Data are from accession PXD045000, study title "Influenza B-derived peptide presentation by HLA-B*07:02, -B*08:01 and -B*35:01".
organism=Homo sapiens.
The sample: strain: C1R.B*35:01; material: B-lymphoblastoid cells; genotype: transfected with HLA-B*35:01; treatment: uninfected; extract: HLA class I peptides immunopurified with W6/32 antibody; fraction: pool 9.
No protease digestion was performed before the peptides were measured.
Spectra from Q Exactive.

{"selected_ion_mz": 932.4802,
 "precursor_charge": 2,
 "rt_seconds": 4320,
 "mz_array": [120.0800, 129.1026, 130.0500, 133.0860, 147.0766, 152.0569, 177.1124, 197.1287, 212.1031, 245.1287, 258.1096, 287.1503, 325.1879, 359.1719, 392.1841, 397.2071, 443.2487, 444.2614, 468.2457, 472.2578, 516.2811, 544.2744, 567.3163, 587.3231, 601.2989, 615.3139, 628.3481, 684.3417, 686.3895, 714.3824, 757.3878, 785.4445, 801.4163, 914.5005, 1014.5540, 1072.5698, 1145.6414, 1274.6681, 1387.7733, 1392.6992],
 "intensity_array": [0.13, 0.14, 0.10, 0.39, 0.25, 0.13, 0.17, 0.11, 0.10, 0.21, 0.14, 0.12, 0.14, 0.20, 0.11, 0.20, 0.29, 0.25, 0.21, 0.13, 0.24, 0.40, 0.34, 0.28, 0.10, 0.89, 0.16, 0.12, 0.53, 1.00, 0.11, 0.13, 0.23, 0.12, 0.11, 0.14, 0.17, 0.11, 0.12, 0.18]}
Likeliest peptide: FPNIGVEKFLELNSEQ
Posterior probability: 99%
Alternatives: none close
Calculated mass: 1862.9414 Da; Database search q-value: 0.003; Source protein: Disintegrin and metalloproteinase domain-containing protein 10 (ADAM10, O14672); Protein positions: 292-307
Annotation: immonium F = 120.0800; y1-NH3 = 130.0500; y1 = 147.0766; b2 = 245.1287; y2-H2O = 258.1096; internal PNI = 325.1879; b3 = 359.1719; b8^2 = 443.2487; a4 = 444.2614; b4 = 472.2578; b6 = 628.3481; b7 = 757.3878; y14-H2O^2 = 801.4163; b9-H2O = 1014.5540; b10 = 1145.6414; b11 = 1274.6681; b12 = 1387.7733; y12 = 1392.6992